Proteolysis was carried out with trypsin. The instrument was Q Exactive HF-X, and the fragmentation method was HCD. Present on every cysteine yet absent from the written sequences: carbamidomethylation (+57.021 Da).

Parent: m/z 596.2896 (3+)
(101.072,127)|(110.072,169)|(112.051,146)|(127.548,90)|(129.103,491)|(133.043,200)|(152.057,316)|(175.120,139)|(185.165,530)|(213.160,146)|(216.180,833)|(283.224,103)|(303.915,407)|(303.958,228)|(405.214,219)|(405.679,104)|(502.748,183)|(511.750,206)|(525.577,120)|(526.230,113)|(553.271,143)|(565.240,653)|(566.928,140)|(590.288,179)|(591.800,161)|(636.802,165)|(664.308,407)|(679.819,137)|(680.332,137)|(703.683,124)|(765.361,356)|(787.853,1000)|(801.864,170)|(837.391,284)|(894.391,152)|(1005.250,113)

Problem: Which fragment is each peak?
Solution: 175.12 -> y1 +R, 405.21 -> y3 +TE, 565.24 -> y4 +C, 664.31 -> y5 +V, 765.36 -> y6 +T, 894.39 -> y7 +E, 787.85 -> y13 2+, 837.39 -> y14 2+ +V, 213.16 -> b2 +IV, 511.75 -> b9 2+, 502.75 -> b9-H2O 2+, 553.27 -> b10-H2O 2+, 185.17 -> a2, 590.29 -> prec-H2O 3+, 110.07 -> Imm-H, 133.04 -> Imm-C(cam)

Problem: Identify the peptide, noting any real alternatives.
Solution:
1) IVHRNDGTETVCTER | high, 99%

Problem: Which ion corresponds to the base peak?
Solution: The ion y13 2+ gives the peak at m/z 787.853; it corresponds to the last 13 residues (HRNDGTETVCTER), charge 2+.